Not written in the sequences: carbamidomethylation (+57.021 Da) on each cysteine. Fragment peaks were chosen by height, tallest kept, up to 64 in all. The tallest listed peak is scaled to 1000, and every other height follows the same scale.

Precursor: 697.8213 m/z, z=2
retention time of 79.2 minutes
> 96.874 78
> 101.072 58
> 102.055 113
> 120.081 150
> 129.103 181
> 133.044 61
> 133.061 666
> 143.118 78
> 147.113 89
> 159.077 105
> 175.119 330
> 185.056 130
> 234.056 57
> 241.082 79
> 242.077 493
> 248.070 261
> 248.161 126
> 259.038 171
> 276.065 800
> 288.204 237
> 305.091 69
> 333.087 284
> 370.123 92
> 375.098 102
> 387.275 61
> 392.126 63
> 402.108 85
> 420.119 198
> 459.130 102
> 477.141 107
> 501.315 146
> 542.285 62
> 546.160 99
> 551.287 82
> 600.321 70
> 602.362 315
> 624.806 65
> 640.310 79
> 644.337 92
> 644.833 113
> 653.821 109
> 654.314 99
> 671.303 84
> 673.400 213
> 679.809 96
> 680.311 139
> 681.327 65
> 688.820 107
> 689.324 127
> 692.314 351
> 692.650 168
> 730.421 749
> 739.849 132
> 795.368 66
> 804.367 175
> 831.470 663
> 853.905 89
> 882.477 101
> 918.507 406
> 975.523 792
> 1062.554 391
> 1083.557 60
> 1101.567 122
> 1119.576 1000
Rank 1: DCGSGSTGATNVLR (99%)
PTMs: only the fixed ones | Intensity explained: 63% | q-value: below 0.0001 | Measured neutral mass: 1393.628 Da | Residues whose order the peaks leave open: none
Assigned peaks:
  175.119 y1 +R
  288.204 y2 +L
  387.275 y3 +V
  501.315 y4 +N
  602.362 y5 +T
  673.400 y6 +A
  730.421 y7 +G
  831.470 y8 +T
  918.507 y9 +S
  975.523 y10 +G
  1062.554 y11 +S
  1119.576 y12 +G
  640.310 y13++ +C
  276.065 b2 +DC
  333.087 b3 +G
  420.119 b4 +S
  477.141 b5 +G
  1101.567 y12-H2O
  551.287 y12-H2O++
  402.108 b4-H2O
  459.130 b5-H2O
  546.160 b6-H2O
  248.070 a2
  305.091 a3
  392.126 a4
  688.820 p-H2O++
  159.077 int TG
  133.044 Imm-C(cam)
  689.324 p-H2O++ iso1

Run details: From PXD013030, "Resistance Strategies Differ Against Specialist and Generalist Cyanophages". Protease: trypsin. Acquisition: HCD on Q Exactive.